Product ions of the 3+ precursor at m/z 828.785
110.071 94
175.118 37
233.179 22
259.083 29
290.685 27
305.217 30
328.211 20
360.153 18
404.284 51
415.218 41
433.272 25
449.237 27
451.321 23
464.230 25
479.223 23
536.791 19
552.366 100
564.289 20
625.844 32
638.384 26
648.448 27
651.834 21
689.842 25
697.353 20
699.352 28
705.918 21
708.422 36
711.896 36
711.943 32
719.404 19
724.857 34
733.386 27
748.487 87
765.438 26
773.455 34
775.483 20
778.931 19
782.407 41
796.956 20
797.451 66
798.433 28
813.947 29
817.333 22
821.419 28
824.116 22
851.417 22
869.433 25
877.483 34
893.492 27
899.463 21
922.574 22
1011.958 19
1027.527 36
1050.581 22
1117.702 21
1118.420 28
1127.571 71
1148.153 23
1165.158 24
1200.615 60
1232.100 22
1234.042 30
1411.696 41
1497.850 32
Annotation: 451.32 [y(1)], 552.37 [y(2)], 748.49 [y(4)], 404.28 [b(1)], 638.38 [b(3)], 1127.57 [b(7)], 110.07 [H immonium], 305.22 [intact tag]
Likeliest peptide: [+304.2071]-VYAC[+57.0215]EVTHQGLSSPVTK[+304.2071] (0.90)
Theoretical neutral mass: 2483.3339 Da
Explained intensity: 24%
Cleavages seen: 6 of 16
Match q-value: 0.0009
Order taken from the database: Y2-A3, C4-T7, H8-S13, P14-V15

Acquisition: Taxon: Homo sapiens. Conditions of this sample: run type: fraction series; material: spinal cord tissue; extract: high-pH reversed-phase peptide fraction; fraction: 05. For digestion, trypsin was used. Instrument used: Orbitrap Astral. Fragmentation used: HCD.